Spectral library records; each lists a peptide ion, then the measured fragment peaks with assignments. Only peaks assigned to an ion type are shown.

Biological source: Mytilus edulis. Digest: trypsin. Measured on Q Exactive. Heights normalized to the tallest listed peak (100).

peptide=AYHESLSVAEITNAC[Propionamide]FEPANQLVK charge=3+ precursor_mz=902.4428
769.455 (100) = y(7)
1087.505 (56) = b(10)
869.428 (36) = b(8)-H2O
898.492 (28) = y(8)
1219.617 (27) = y(10)
958.461 (27) = b(9)
1045.565 (26) = y(9)
1069.503 (19) = b(10)-H2O
788.349 (17) = b(7)
501.205 (17) = b(4)
887.416 (17) = b(8)
411.197 (16) = int PANQ
880.481 (15) = y(8)-H2O
770.337 (15) = b(7)-H2O
701.320 (15) = b(6)
588.240 (14) = b(5)
1387.658 (14) = y(12)-NH3
1200.579 (14) = b(11)
683.310 (14) = b(6)-H2O
524.281 (13) = int PANQL
372.165 (13) = b(3)
1290.634 (12) = y(11)
1486.700 (11) = b(14)
216.097 (11) = int TN
623.352 (7) = int PANQLV
451.166 (6) = int C[Propionamide]FE
744.366 (6) = y(13)-H2O^2
601.365 (6) = y(5)
1283.609 (6) = b(12)-H2O
881.472 (6) = y(8)-NH3
246.180 (6) = y(2)
1404.690 (5) = y(12)
752.431 (5) = y(7)-NH3
Match probability: 0.90

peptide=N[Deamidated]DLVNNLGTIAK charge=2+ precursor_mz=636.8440
830.470 (100) = y(8)
231.060 (84) = b(2)
344.144 (48) = b(3)
489.302 (42) = y(5)
929.537 (41) = y(9)
218.149 (29) = y(2)
316.149 (27) = a(3)
129.102 (23) = y(1)-H2O
147.112 (23) = y(1)
716.429 (23) = y(7)
185.164 (21) = int LV-CO
602.385 (19) = y(6)
130.086 (15) = y(1)-NH3
229.092 (14) = int NN
813.444 (14) = y(8)-NH3
331.232 (14) = y(3)
203.066 (12) = a(2)
432.279 (12) = y(4)
342.176 (11) = int NNL
201.122 (9) = y(2)-NH3
229.117 (9) = int DL
213.159 (9) = int LV
200.139 (9) = y(2)-H2O
254.149 (7) = int LGT-H2O
415.217 (7) = a(4)
272.160 (7) = int LGT
443.214 (6) = b(4)
812.457 (6) = y(8)-H2O
88.040 (5) = a(1)
912.509 (5) = y(9)-NH3
228.133 (5) = int NL
214.117 (5) = int VN
1042.625 (5) = y(10)
471.289 (5) = y(5)-H2O
328.161 (5) = int VNN
Match probability: 0.98